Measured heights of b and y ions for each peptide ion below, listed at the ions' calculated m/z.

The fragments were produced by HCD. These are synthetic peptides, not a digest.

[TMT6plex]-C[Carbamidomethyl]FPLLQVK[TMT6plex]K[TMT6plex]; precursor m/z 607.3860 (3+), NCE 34
367.2704 (Intensität 8) = y2++; 376.2757 (Intensität 34) = y1
390.2009 (Intensität 54) = b1; 416.8047 (Intensität 14) = y3++
480.8340 (Intensität 24) = y4++; 537.2693 (Intensität 50) = b2
537.3760 (Intensität 18) = y5++; 593.9180 (Intensität 8) = y6++
634.3220 (Intensität 3) = b3; 642.4444 (Intensität 100) = y7++
715.9786 (Intensität 52) = y8++; 722.9412 (Intensität 19) = b8++
733.5336 (Intensität 18) = y2; 747.4061 (Intensität 22) = b4
860.4902 (Intensität 12) = b5; 960.6606 (Intensität 9) = y4
988.5488 (Intensität 5) = b6; 1073.7446 (Intensität 3) = y5
1283.8815 (Intensität 3) = y7

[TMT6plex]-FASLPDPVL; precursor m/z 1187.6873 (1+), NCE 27
328.2231 (Intensität 6) = y3; 377.2386 (Intensität 6) = b1
448.2757 (Intensität 11) = b2; 535.3077 (Intensität 23) = b3
540.3028 (Intensität 12) = y5; 648.3918 (Intensität 91) = b4
653.3868 (Intensität 3) = y6; 745.4446 (Intensität 2) = b5
811.4560 (Intensität 1) = y8; 860.4716 (Intensität 100) = b6
957.5243 (Intensität 1) = b7; 1056.5928 (Intensität 16) = b8

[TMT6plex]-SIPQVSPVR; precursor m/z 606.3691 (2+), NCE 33
175.1190 (Intensität 38) = y1; 317.2022 (Intensität 46) = b1
371.2401 (Intensität 10) = y3; 391.7296 (Intensität 2) = y7++
430.2863 (Intensität 70) = b2; 458.2722 (Intensität 8) = y4
557.3406 (Intensität 5) = y5; 655.3976 (Intensität 25) = b4
685.3992 (Intensität 4) = y6; 754.4661 (Intensität 23) = b5
782.4519 (Intensität 100) = y7; 841.4981 (Intensität 35) = b6
895.5359 (Intensität 19) = y8; 1037.6193 (Intensität 14) = b8

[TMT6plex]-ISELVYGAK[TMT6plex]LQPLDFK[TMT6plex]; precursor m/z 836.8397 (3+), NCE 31
343.2543 (Intensität 22) = b1; 376.2757 (Intensität 11) = y1
424.7576 (Intensität 3) = y5++; 430.2863 (Intensität 5) = b2
488.7869 (Intensität 1) = y6++; 523.3442 (Intensität 60) = y2
559.3289 (Intensität 12) = b3; 638.3711 (Intensität 8) = y3
672.4130 (Intensität 13) = b4; 710.4342 (Intensität 32) = b9++
723.9579 (Intensität 8) = y8++; 751.4551 (Intensität 3) = y4
759.4764 (Intensität 6) = y9++; 766.9763 (Intensität 32) = b10++
771.4814 (Intensität 17) = b5; 787.9872 (Intensität 16) = y10++
831.0056 (Intensität 100) = b11++; 848.5079 (Intensität 61) = y5
869.5188 (Intensität 18) = y11++; 879.5319 (Intensität 1) = b12++
919.0530 (Intensität 8) = y12++; 934.5447 (Intensität 5) = b6
936.0740 (Intensität 4) = b13++; 975.5950 (Intensität 8) = y13++
976.5665 (Intensität 9) = y6; 991.5662 (Intensität 3) = b7
993.5874 (Intensität 38) = b14++; 1040.1163 (Intensität 3) = y14++
1062.6033 (Intensität 2) = b8; 1067.1216 (Intensität 2) = b15++
1083.6323 (Intensität 17) = y15++; 1089.6505 (Intensität 6) = y7

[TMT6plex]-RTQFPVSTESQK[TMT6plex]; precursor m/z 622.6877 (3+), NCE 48
193.6393 (Intensität 13) = b1++; 244.1631 (Intensität 25) = b2++
308.1924 (Intensität 49) = b3++; 376.2757 (Intensität 100) = y1
381.7266 (Intensität 34) = b4++; 386.2713 (Intensität 20) = b1
430.2530 (Intensität 94) = b5++; 479.7872 (Intensität 17) = b6++
487.3190 (Intensität 54) = b2; 504.3343 (Intensität 28) = y2
523.3032 (Intensität 7) = b7++; 573.8271 (Intensität 2) = b8++
591.3663 (Intensität 40) = y3; 615.3776 (Intensität 23) = b3
638.3484 (Intensität 2) = b9++; 720.4089 (Intensität 13) = y4
762.4460 (Intensität 15) = b4; 821.4566 (Intensität 6) = y5
859.4988 (Intensität 2) = b5; 908.4886 (Intensität 9) = y6
958.5671 (Intensität 2) = b6; 1045.5992 (Intensität 1) = b7
1104.6099 (Intensität 1) = y8

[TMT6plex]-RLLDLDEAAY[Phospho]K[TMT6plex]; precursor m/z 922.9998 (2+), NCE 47
376.2757 (Intensität 75) = y1; 386.2713 (Intensität 82) = b1
478.2923 (Intensität 14) = b6++; 499.3554 (Intensität 15) = b2
542.8137 (Intensität 10) = b7++; 612.4395 (Intensität 26) = b3
619.3054 (Intensität 16) = y2; 690.3425 (Intensität 8) = y3
727.4664 (Intensität 100) = b4; 761.3796 (Intensität 11) = y4
955.5774 (Intensität 47) = b6; 1084.6200 (Intensität 10) = b7

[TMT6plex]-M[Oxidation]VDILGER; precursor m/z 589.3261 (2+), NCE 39
175.1190 (Intensität 83) = y1; 304.1616 (Intensität 4) = y2
361.1830 (Intensität 9) = y3; 377.2056 (Intensität 5) = b1
474.2671 (Intensität 7) = y4; 476.2740 (Intensität 2) = b2
587.3511 (Intensität 100) = y5; 591.3010 (Intensität 20) = b3
702.3781 (Intensität 10) = y6; 704.3850 (Intensität 10) = b4
801.4465 (Intensität 18) = y7; 817.4691 (Intensität 2) = b5
874.4905 (Intensität 2) = b6; 1003.5331 (Intensität 1) = b7

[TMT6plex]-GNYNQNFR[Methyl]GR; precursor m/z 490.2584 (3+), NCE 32
175.1190 (Intensität 19) = y1; 201.6322 (Intensität 4) = y3++
232.1404 (Intensität 37) = y2; 275.1664 (Intensität 13) = y4++
287.1917 (Intensität 9) = b1; 332.1879 (Intensität 4) = y5++
396.2172 (Intensität 10) = y6++; 401.2346 (Intensität 100) = b2
453.2386 (Intensität 12) = y7++; 534.7703 (Intensität 13) = y8++
549.3256 (Intensität 4) = y4; 564.2979 (Intensität 71) = b3
591.7917 (Intensität 10) = y9++; 619.3174 (Intensität 22) = b8++
647.8281 (Intensität 12) = b9++; 678.3409 (Intensität 49) = b4
806.3994 (Intensität 9) = b5; 920.4424 (Intensität 10) = b6

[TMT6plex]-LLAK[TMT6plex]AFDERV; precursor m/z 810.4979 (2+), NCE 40
274.1874 (Intensität 22) = y2; 343.2543 (Intensität 34) = b1
403.2299 (Intensität 100) = y3; 456.3383 (Intensität 20) = b2
478.3389 (Intensität 3) = b5++; 518.2569 (Intensität 3) = y4
527.3754 (Intensität 12) = b3; 551.8730 (Intensität 4) = b6++
582.8323 (Intensität 2) = y8++; 609.3865 (Intensität 18) = b7++
639.3744 (Intensität 3) = y9++; 673.9078 (Intensität 4) = b8++
736.3624 (Intensität 4) = y6; 751.9584 (Intensität 4) = b9++
884.6334 (Intensität 10) = b4; 955.6705 (Intensität 4) = b5
1093.6204 (Intensität 2) = y7; 1102.7389 (Intensität 2) = b6
1164.6575 (Intensität 5) = y8; 1217.7659 (Intensität 28) = b7
1277.7415 (Intensität 8) = y9; 1346.8083 (Intensität 4) = b8

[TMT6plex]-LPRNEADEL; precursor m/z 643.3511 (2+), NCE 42
132.1019 (Intensität 9) = y1; 343.2543 (Intensität 60) = b1
355.7292 (Intensität 6) = b4++; 420.2505 (Intensität 29) = b5++
440.3070 (Intensität 3) = b2; 455.7690 (Intensität 9) = b6++
513.2825 (Intensität 100) = b7++; 577.8038 (Intensität 11) = b8++
596.4081 (Intensität 3) = b3; 839.4937 (Intensität 2) = b5
910.5308 (Intensität 2) = b6; 943.4479 (Intensität 24) = y8
1025.5577 (Intensität 6) = b7

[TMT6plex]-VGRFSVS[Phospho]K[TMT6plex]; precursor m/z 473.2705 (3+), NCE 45
271.6842 (Intensität 100) = b3++; 329.2386 (Intensität 68) = b1
345.2184 (Intensität 17) = b4++; 376.2757 (Intensität 97) = y1
386.2601 (Intensität 53) = b2; 388.7345 (Intensität 42) = b5++
438.2687 (Intensität 11) = b6++; 542.3612 (Intensität 4) = b3
543.2741 (Intensität 4) = y2; 689.4296 (Intensität 7) = b4
776.4617 (Intensität 5) = b5

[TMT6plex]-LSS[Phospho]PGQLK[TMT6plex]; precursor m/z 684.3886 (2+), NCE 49
343.2543 (Intensität 97) = b1; 376.2757 (Intensität 100) = y1
430.2863 (Intensität 44) = b2; 489.3598 (Intensität 30) = y2
617.4184 (Intensität 9) = y3; 674.4398 (Intensität 11) = y4
771.4926 (Intensität 35) = y5